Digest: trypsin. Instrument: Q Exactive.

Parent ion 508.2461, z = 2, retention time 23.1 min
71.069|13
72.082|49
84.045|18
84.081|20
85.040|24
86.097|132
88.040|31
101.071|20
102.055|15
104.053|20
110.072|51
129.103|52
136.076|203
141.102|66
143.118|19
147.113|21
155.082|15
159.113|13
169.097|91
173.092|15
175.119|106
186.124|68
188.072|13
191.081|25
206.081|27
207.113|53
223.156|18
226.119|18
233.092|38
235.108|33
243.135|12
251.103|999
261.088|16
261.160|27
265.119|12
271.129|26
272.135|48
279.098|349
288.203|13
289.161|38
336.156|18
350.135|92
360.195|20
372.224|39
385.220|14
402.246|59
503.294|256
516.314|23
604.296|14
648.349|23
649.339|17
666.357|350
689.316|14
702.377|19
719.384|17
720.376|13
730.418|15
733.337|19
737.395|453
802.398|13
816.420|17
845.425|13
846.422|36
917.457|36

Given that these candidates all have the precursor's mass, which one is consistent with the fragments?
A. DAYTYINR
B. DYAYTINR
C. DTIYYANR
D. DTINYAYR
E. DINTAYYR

Option: B; peptide: DYAYTINR.

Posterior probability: 99%
Peak assignments:
immonium L/I: 86.097
a(1): 88.040
immonium Y: 136.076
y(1): 175.119
int. YA-CO: 207.113
int. YA: 235.108
a(2): 251.103
b(2)-H2O: 261.088
int. YT: 265.119
y(2)-NH3: 272.135
b(2): 279.098
y(2): 289.161
int. AYT: 336.156
b(3): 350.135
y(6)-H2O++: 360.195
y(3)-NH3: 385.220
y(3): 402.246
y(4): 503.294
y(5)-H2O: 648.349
y(5): 666.357
y(6)-H2O: 719.384
y(6)-H2O M+1: 720.376
y(6): 737.395